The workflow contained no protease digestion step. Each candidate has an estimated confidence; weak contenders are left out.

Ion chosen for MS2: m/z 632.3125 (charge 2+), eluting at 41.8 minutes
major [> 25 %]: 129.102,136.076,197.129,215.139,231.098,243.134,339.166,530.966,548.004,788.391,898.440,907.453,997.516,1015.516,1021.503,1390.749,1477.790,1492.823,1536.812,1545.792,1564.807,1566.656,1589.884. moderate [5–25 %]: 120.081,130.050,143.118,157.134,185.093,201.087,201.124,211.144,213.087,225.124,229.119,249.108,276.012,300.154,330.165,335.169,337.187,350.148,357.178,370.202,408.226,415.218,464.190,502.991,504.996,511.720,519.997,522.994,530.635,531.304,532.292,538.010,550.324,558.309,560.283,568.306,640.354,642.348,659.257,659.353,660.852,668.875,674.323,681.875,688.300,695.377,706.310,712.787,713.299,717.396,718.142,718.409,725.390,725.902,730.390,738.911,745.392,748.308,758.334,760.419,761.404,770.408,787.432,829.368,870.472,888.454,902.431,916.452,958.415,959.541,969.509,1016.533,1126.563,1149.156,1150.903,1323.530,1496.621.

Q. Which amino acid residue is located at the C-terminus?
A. Threonine, i.e. T.

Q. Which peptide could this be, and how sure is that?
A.
1. EINPDHPIVET 99%

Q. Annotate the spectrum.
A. y2 249.108 | y5 558.309 | y6 695.377 | y8 907.453 | y9 1021.503 | b2 243.134 | b3 357.178 | b6 706.310 | b8 916.452 | b9 1015.516 | y2-H2O 231.098 | y3-H2O 330.165 | b2-H2O 225.124 | b3-H2O 339.166 | b6-H2O 688.300 | b8-H2O 898.440 | b9-H2O 997.516 | b10-H2O 1126.563 | a2 215.139 | a8 888.454 | PDH internal 350.148 | NPDH internal 464.190 | PDHPI internal 560.283 | PDHPIV internal 659.353